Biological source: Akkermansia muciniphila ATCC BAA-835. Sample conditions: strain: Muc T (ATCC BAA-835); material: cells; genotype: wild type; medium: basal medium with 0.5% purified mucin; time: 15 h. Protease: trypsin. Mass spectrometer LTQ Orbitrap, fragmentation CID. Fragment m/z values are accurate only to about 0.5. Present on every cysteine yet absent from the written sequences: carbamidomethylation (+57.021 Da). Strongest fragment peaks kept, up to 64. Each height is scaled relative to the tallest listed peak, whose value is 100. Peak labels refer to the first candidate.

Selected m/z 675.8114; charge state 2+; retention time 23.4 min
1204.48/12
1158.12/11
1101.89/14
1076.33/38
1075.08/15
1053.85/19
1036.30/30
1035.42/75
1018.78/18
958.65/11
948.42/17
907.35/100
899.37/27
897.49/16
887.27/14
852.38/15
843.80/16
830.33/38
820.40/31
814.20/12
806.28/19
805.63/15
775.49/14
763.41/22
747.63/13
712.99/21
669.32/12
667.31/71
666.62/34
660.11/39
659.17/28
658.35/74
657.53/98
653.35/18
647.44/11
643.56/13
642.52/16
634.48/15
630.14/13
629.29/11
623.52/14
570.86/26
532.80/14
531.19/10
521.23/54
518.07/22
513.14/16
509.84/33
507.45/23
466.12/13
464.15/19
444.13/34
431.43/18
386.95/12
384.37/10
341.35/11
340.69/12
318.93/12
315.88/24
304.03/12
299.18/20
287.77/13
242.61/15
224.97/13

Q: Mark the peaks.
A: {"y4": 464.15, "y5": 521.23, "y7": 763.41, "y8": 820.40, "y9": 907.35, "y10": 1035.42, "b3": 444.13, "b4": 531.19, "b7": 830.33, "b8": 887.27, "b4-H2O": 513.14, "parent-H2O²⁺": 666.62, "y10 iso1": 1036.30}

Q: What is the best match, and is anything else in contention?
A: WEQSGELGGMTR
Assignment confidence: 99%
Other possibilities: none in contention

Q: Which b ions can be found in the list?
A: b3, b4, b7 and b8.